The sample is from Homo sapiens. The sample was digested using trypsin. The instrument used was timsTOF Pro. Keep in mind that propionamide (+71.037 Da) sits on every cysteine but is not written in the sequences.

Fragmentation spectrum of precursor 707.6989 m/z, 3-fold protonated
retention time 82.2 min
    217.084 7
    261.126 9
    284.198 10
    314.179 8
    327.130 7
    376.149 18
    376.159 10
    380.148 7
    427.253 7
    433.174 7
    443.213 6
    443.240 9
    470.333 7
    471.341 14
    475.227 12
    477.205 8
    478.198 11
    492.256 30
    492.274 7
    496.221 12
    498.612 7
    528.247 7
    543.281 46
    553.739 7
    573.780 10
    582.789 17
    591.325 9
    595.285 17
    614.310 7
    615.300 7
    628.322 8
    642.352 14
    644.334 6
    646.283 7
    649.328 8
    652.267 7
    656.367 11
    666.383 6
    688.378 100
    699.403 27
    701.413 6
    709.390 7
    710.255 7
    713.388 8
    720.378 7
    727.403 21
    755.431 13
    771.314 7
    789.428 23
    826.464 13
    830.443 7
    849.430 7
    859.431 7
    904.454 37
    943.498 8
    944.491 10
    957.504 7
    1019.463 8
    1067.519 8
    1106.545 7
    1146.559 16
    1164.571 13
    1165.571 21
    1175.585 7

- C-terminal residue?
  R = arginine.

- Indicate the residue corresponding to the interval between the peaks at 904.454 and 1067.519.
  The step is 163.065; tyrosine (Y) has residue mass 163.063 and matches it.

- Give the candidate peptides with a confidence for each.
  VDTQVVLAMPYDTPVPGYR, 0.99

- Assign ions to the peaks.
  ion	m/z
int. DT	217.084
int. PY	261.126
int. VLA	284.198
int. PYD	376.149
int. YDT	380.148
y4-NH3	475.227
y4	492.256
b5	543.281
y10-H2O++	573.780
y10++	582.789
y5	591.325
b6	642.352
y6	688.378
b7	755.431
y7	789.428
b8	826.464
y8	904.454
b9	957.504
y9	1067.519
y10-H2O	1146.559
y10	1164.571

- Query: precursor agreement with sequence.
  Calculated m/z: 707.6944; error: +6.4 ppm.

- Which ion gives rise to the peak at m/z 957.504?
  m/z 957.504: b9, the first 9 residues (VDTQVVLAM), charge 1+.